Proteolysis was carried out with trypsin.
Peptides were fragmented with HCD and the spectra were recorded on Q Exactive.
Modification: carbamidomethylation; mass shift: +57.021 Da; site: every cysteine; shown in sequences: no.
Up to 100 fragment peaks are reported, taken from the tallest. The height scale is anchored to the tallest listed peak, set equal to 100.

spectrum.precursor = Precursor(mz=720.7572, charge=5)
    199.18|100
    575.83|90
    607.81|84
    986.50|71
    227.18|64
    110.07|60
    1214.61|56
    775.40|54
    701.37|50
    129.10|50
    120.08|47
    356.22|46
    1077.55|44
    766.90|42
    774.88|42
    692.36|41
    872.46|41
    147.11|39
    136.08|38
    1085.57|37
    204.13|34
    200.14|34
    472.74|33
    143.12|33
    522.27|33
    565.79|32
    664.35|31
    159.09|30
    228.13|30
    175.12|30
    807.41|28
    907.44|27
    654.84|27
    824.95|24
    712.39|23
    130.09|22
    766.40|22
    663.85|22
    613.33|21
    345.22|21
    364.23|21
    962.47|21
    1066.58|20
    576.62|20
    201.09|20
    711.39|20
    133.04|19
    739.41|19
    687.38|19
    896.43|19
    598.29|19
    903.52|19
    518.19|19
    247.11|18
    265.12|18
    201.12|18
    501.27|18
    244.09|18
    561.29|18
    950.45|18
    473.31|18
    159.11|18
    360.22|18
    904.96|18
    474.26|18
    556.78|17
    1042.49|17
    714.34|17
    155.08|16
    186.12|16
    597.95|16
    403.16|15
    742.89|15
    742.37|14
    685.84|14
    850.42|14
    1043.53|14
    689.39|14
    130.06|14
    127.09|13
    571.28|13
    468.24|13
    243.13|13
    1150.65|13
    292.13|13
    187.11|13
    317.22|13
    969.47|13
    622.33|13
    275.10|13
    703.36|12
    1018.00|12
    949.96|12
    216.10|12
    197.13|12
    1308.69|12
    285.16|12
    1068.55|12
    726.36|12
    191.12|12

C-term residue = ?
The residue is lysine (K).

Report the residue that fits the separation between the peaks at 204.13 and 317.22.
The spacing comes out at 113.09. That corresponds to leucine or isoleucine (L/I), residue mass 113.08.

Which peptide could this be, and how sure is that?
RPTVESHHVSITGM[Oxidation]QDCVQLNQYTLKDEIGK
Probability correct: 0.99
Could also be: none

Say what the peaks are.
H immonium (110.07), y1-H2O (129.10), y1-NH3 (130.09), C(cam) immonium (133.04), Y immonium (136.08), y1 (147.11), y3^2 (159.11), y2-H2O (186.12), y2-NH3 (187.11), y2 (204.13), y3 (317.22), b8^2 (472.74), b9^2 (522.27), b10-H2O^2 (556.78), y5 (561.29), b10^2 (565.79), b16^3 (597.95), b16^3 13C (598.29), b11-H2O^2 (613.33), b11^2 (622.33), y11^2 (654.84), b12-H2O^2 (663.85), b12-NH3^2 (664.35), y6 (689.39), b13-H2O^2 (692.36), b13^2 (701.37), y12^2 (711.39), y13-H2O^2 (766.40), y13-NH3^2 (766.90), b14^2 (774.88), y13^2 (775.40), b7 (807.41), y14^2 (824.95), b16^2 (896.43), y8 (903.52), y15^2 (904.96), y16^2 (962.47), y17-NH3^2 (1018.00), b9 (1043.53), y9 (1066.58), y11 (1308.69)

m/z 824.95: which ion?
m/z 824.95 is labelled y14^2, which refers to the last 14 residues (VQLNQYTLKDEIGK), charge 2+.